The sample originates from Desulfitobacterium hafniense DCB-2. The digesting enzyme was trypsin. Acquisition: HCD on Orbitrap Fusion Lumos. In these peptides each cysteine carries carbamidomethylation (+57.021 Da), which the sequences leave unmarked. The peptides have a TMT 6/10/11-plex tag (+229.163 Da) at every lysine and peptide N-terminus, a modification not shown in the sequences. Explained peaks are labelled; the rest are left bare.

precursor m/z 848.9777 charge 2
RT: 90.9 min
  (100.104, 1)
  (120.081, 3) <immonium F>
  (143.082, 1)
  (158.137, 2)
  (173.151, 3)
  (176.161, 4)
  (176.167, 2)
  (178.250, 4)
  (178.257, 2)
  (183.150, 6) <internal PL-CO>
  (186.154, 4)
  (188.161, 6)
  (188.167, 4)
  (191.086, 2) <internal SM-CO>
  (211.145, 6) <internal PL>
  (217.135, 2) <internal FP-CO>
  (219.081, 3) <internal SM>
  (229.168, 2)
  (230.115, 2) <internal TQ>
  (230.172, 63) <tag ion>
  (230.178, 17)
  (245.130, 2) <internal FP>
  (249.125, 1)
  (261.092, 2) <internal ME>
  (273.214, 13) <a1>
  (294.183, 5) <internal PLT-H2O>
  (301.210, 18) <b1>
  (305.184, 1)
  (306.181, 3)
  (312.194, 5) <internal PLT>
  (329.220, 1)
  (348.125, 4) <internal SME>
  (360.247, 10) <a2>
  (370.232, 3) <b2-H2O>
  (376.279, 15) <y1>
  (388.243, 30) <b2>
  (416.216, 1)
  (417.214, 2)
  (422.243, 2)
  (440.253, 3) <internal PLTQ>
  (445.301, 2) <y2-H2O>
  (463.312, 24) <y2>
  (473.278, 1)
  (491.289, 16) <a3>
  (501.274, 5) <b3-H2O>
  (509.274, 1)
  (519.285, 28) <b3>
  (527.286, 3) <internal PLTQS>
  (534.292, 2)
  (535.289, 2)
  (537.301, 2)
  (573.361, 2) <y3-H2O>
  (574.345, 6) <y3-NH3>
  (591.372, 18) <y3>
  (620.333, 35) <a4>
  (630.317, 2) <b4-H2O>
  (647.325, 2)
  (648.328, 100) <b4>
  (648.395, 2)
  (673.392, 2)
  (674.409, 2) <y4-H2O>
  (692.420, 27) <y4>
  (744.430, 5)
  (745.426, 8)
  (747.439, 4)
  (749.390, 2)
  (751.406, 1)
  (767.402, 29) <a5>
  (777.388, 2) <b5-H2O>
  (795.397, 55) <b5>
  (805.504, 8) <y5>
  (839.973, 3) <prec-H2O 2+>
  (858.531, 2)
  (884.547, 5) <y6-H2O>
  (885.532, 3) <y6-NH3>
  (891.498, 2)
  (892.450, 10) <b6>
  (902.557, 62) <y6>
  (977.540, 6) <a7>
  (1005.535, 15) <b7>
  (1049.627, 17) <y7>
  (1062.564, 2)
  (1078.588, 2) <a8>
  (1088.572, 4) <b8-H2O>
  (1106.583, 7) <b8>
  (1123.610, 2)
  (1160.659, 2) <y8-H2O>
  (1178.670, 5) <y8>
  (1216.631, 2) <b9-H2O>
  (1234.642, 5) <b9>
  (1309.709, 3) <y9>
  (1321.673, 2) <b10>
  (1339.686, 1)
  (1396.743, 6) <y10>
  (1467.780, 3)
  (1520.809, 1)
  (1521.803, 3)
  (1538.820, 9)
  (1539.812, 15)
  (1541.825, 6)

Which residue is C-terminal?
K, lysine.

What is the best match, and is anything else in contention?
ASMEFPLTQSK, probability 0.99

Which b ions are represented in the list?
b1, b2, b3, b4, b5, b6, b7, b8, b9 and b10.